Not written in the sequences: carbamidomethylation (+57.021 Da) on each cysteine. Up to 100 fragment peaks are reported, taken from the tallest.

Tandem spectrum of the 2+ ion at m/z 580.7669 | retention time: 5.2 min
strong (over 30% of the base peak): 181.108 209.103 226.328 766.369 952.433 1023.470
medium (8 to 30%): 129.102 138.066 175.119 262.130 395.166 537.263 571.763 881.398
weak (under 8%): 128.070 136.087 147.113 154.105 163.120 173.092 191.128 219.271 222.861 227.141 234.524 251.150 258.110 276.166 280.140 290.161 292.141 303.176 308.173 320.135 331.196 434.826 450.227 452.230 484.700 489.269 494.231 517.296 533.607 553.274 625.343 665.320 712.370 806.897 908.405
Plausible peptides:
1. HAADTQSSSTR, very high
Modified residues: none
Monoisotopic mass: 1159.5218 Da
Mass error: -2.2 ppm
Matched intensity: 78%
Backbone bonds with an ion: 9 of 10
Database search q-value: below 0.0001
Taxon: Rattus norvegicus
Neutral mass: 1159.519 Da
Peak labels: b2+ 209.103; y9+ 952.433; y10+ 1023.470; a2+ 181.108; y7+ 766.369; y8+ 881.398; prec-H2O++ 571.763; y1+ 175.119; b3-H2O+ 262.130; b4+ 395.166; y5+ 537.263; y6+ 665.320; b3+ 280.140; y4+ 450.227; y2+ 276.166; internal AAD 258.110

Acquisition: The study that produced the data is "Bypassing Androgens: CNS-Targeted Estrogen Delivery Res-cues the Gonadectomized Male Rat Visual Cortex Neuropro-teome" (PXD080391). The sample under study is from Rattus norvegicus. Visual cortex homogenized in 8 M urea, reduced, alkylated, trypsin digested, C18 cleanup; nanoLC on PepMap Neo C18 with Orbitrap Exploris 480, positive mode, DDA (90 min gradient) and DIA (60 min, variable 8 m/z windows). Cleaved with trypsin. MS instrument: Orbitrap Exploris 480.